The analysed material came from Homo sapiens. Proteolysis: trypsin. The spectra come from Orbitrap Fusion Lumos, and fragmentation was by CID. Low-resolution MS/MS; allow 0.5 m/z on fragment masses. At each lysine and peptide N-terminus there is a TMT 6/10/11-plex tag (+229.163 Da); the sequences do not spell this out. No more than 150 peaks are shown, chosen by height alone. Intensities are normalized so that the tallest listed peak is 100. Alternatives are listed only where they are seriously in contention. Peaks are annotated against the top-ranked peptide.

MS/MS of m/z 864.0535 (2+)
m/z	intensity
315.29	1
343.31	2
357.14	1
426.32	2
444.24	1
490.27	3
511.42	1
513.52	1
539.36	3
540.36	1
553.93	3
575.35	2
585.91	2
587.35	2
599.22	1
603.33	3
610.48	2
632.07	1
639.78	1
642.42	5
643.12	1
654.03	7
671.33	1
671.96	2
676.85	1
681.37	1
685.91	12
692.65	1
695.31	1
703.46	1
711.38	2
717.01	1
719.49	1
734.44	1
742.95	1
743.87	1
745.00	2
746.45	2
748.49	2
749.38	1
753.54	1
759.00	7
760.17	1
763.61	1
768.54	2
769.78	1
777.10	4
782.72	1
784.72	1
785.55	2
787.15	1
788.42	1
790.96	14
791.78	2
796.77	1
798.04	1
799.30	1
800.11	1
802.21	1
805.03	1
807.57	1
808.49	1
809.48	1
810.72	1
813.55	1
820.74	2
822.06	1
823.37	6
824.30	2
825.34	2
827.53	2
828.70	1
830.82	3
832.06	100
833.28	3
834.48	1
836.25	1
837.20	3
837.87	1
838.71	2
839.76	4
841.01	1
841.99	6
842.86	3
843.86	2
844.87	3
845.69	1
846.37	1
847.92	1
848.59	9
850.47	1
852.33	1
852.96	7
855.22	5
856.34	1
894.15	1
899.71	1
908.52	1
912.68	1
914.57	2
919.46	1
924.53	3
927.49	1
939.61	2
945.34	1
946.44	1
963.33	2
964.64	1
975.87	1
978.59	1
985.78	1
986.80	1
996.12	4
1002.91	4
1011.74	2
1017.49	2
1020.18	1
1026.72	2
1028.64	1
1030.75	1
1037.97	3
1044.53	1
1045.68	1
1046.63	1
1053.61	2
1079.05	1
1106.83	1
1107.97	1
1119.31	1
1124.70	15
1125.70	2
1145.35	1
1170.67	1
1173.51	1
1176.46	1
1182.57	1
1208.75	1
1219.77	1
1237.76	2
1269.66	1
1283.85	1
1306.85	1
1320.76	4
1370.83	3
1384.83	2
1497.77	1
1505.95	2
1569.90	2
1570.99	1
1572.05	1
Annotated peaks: [(1124.70, "y8"), (1237.76, "y9 +I"), (343.31, "b1 +I"), (490.27, "b2 +M[Oxidation]"), (603.33, "b3 +I"), (1370.83, "b8"), (685.91, "b8++"), (790.96, "b10++ +PL"), (539.36, "y5-H2O"), (575.35, "a3"), (855.22, "precursor-H2O++"), (540.36, "y5-H2O isotope"), (1125.70, "y8 isotope")]
Sequence: IM[Oxidation]IPLKISPLQ - 0.98
PTMs: oxidation on M2
Elemental formula: C75[13C]8H145N15[15N]2O19S
Theoretical neutral mass: 1726.0832 Da
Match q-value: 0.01
Organism: Homo sapiens
Order not shown by the fragments: P4-S8, P9-L10